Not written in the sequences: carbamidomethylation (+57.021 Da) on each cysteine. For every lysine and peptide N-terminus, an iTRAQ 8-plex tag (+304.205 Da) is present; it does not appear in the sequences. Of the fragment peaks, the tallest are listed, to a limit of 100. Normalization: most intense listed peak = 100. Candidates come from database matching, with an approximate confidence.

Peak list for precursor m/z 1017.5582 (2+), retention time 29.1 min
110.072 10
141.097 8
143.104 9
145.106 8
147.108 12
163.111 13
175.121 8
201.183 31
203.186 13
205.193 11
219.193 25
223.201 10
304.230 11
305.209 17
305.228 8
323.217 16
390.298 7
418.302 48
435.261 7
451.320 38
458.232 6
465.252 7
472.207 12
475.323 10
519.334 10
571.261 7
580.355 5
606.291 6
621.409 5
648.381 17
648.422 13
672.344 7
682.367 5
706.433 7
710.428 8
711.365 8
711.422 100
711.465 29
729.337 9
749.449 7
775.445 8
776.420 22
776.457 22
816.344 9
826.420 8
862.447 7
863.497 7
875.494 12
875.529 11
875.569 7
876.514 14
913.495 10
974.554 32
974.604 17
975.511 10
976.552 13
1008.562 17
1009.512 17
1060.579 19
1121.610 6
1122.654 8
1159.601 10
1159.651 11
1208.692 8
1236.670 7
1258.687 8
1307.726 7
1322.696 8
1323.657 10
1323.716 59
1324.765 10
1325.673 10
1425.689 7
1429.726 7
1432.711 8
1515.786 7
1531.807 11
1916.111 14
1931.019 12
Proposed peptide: LTEQVVFSDPYK - 99%
Modified residues: only the fixed ones | Mass error: -13.6 ppm | Cleavages seen: 10 of 11
Interpreted peaks:
305.209	intact tag
390.298	a1
418.302	b1
451.320	y1
458.232	int. TEQV
519.334	b2
648.381	b3
711.422	y3
776.457	b4
875.529	b5
913.495	y5
974.604	b6
1008.562	precursor-H2O++
1060.579	y6
1121.610	b7
1159.651	y7
1208.692	b8
1258.687	y8
1323.716	b9
1515.786	y10

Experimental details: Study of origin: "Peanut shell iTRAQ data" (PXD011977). Sample: Arachis hypogaea. The sample was digested using trypsin. Acquisition instrument: TripleTOF 5600.